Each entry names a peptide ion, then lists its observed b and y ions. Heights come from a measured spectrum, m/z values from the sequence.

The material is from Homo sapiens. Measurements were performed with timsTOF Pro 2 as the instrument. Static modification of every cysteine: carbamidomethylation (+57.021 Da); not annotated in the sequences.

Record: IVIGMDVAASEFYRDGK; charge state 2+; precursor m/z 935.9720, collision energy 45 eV
213.160|86 = b(2)
383.265|46 = b(4)
629.333|50 = b(6)
638.326|89 = y(5)
728.401|63 = b(7)
785.394|43 = y(6)
914.437|47 = y(7)
1001.469|8 = y(8)
1072.506|100 = y(9)
1143.543|68 = y(10)
1242.611|71 = y(11)
1357.638|37 = y(12)

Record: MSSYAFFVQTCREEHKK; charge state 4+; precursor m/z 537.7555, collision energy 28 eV
219.080|5 = b(2)
275.208|8 = y(2)
306.112|8 = b(3)
335.680|2 = y(5)²⁺
412.267|15 = y(3)
413.730|6 = y(6)²⁺
469.175|5 = b(4)
493.745|16 = y(7)²⁺
540.212|25 = b(5)
541.309|4 = y(4)
544.269|35 = y(8)²⁺
608.299|100 = y(9)²⁺
657.833|38 = y(10)²⁺
670.352|2 = y(5)
687.281|10 = b(6)
731.367|71 = y(11)²⁺
804.353|3 = b(13)²⁺
804.901|34 = y(12)²⁺
826.453|3 = y(6)
834.349|11 = b(7)
840.420|34 = y(13)²⁺
921.951|8 = y(14)²⁺
933.417|4 = b(8)
965.467|7 = y(15)²⁺
986.484|2 = y(7)
1061.476|2 = b(9)
1087.531|7 = y(8)
1215.590|2 = y(9)
1314.658|2 = y(10)

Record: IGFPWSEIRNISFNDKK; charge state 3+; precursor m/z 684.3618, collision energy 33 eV
275.208|15 = y(2)
318.181|4 = b(3)
415.234|13 = b(4)
504.278|10 = y(4)
543.790|20 = b(9)²⁺
561.307|28 = y(9)²⁺
601.313|22 = b(5)
617.849|20 = y(10)²⁺
651.346|15 = y(5)
657.354|13 = b(11)²⁺
682.370|22 = y(11)²⁺
725.886|33 = y(12)²⁺
738.378|9 = y(6)
774.404|17 = b(13)²⁺
817.388|11 = b(7)
818.926|34 = y(13)²⁺
831.425|17 = b(14)²⁺
851.462|21 = y(7)
867.452|100 = y(14)²⁺
888.939|14 = b(15)²⁺
930.472|10 = b(8)
940.986|14 = y(15)²⁺
952.986|19 = b(16)²⁺
965.505|12 = y(8)
969.497|48 = y(16)²⁺
1234.690|12 = y(10)
1450.765|11 = y(12)

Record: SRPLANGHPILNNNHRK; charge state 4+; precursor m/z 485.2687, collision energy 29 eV
348.693|58 = b(7)²⁺
440.273|46 = y(3)
448.246|65 = y(7)²⁺
454.277|100 = b(4)
504.789|49 = y(8)²⁺
525.314|36 = b(5)
553.315|47 = y(9)²⁺
668.359|39 = y(5)
696.379|4 = b(7)
782.402|44 = y(6)
895.486|28 = y(7)
896.477|9 = b(16)²⁺
1008.570|37 = y(8)
1384.744|4 = b(13)

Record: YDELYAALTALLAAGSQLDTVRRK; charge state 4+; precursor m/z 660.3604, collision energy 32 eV
279.098|19 = b(2)
408.140|18 = b(3)
521.224|25 = b(4)
580.331|34 = y(10)²⁺
615.849|75 = y(11)²⁺
651.368|100 = y(12)²⁺
684.288|8 = b(5)
707.910|54 = y(13)²⁺
755.325|44 = b(6)
764.452|13 = y(14)²⁺
799.970|33 = y(15)²⁺
826.362|19 = b(7)
850.494|31 = y(16)²⁺
939.446|36 = b(8)
1040.494|15 = b(9)
1111.531|12 = b(10)
1224.615|13 = b(11)

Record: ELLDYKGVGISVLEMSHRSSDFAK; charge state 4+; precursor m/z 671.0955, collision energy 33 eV
243.134|41 = b(2)
365.218|27 = y(3)
471.245|37 = b(4)
480.245|19 = y(4)
583.275|53 = y(10)²⁺
634.308|30 = b(5)
647.796|70 = y(11)²⁺
704.338|47 = y(12)²⁺
753.872|59 = y(13)²⁺
797.388|100 = y(14)²⁺
810.410|18 = y(7)
819.425|47 = b(7)
824.437|34 = b(15)²⁺
853.930|48 = y(15)²⁺
882.441|16 = y(16)²⁺
931.975|37 = y(17)²⁺
936.482|13 = b(17)²⁺
960.486|49 = y(18)²⁺
975.515|25 = b(9)
1088.599|24 = b(10)
1175.631|18 = b(11)

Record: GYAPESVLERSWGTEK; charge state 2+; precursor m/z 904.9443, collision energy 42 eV
292.129|92 = b(3)
377.203|81 = y(3)
605.257|42 = b(6)
704.325|100 = b(7)
707.336|49 = y(6)
817.409|62 = b(8)
863.437|81 = y(7)
946.452|32 = b(9)
1204.632|17 = y(10)
1375.664|73 = b(12)
1517.759|56 = y(13)

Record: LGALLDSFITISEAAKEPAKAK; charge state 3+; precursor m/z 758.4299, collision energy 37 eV
242.150|66 = b(3)
355.234|59 = b(4)
468.318|49 = b(5)
514.335|4 = y(5)
565.314|68 = y(11)²⁺
583.345|29 = b(6)
643.377|30 = y(6)
672.380|38 = y(13)²⁺
728.922|32 = y(14)²⁺
771.472|22 = y(7)
802.456|100 = y(15)²⁺
817.445|51 = b(8)
842.509|12 = y(8)
845.972|33 = y(16)²⁺
903.486|94 = y(17)²⁺
913.547|11 = y(9)
960.028|41 = y(18)²⁺
1016.570|29 = y(19)²⁺
1052.088|32 = y(20)²⁺
1080.599|34 = y(21)²⁺
1129.621|39 = y(11)
1242.705|23 = y(12)
1343.753|20 = y(13)

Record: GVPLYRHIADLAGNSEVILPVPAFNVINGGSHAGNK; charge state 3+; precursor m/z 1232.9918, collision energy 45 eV
727.348|16 = y(8)
839.937|100 = y(17)²⁺
841.391|71 = y(9)
896.479|54 = y(18)²⁺
936.541|63 = b(8)
953.513|97 = b(18)²⁺
1108.115|65 = b(21)²⁺
1235.690|25 = b(11)

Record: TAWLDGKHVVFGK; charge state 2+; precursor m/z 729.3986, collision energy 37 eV
351.203|100 = y(3)
359.171|55 = b(3)
450.271|39 = y(4)
472.255|74 = b(4)
549.340|61 = y(5)
686.398|45 = y(6)
772.399|71 = b(7)
871.515|40 = y(8)
986.542|30 = y(9)
1008.526|90 = b(9)
1099.626|53 = y(10)
1107.595|38 = b(10)
1254.663|52 = b(11)
1356.742|33 = y(12)

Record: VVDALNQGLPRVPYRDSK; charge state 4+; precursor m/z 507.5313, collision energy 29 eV
498.292|59 = b(5)
559.309|83 = y(9)²⁺
582.330|69 = b(11)²⁺
612.335|52 = b(6)
644.362|84 = y(11)²⁺
708.391|34 = y(12)²⁺
765.389|46 = y(6)
765.413|100 = y(13)²⁺
821.955|74 = y(14)²⁺
857.473|81 = y(15)²⁺
864.457|45 = y(7)
914.987|71 = y(16)²⁺
1117.611|37 = y(9)

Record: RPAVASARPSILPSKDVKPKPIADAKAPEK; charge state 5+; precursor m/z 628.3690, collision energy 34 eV
322.192|19 = y(6)²⁺
373.208|58 = y(3)
405.241|35 = b(8)²⁺
444.245|32 = y(4)
497.283|33 = b(10)²⁺
520.293|41 = y(10)²⁺
553.825|81 = b(11)²⁺
572.340|31 = y(5)
584.340|33 = y(11)²⁺
610.367|100 = b(12)²⁺
632.867|7 = y(12)²⁺
643.377|34 = y(6)
658.893|34 = b(13)²⁺
696.914|30 = y(13)²⁺
702.410|44 = b(14)²⁺
758.404|27 = y(7)
766.457|23 = b(15)²⁺
803.962|32 = y(15)²⁺
809.474|14 = b(8)
823.970|53 = b(16)²⁺
829.441|44 = y(8)
873.505|21 = b(17)²⁺
937.552|41 = b(18)²⁺
942.525|17 = y(9)
960.052|26 = y(18)²⁺
993.559|37 = b(10)
1039.578|23 = y(10)
1167.673|17 = y(11)
1264.726|10 = y(12)

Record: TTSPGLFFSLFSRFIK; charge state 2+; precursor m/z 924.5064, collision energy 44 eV
260.197|65 = y(2)
387.187|17 = b(4)
407.265|7 = y(3)
444.209|65 = b(5)
557.293|21 = b(6)
650.398|76 = y(5)
704.361|41 = b(7)
797.467|46 = y(6)
910.551|100 = y(7)
938.462|69 = b(9)
997.583|21 = y(8)
1144.651|47 = y(9)
1198.614|37 = b(11)
1291.720|51 = y(10)
1404.804|43 = y(11)
1461.825|19 = y(12)
1558.878|25 = y(13)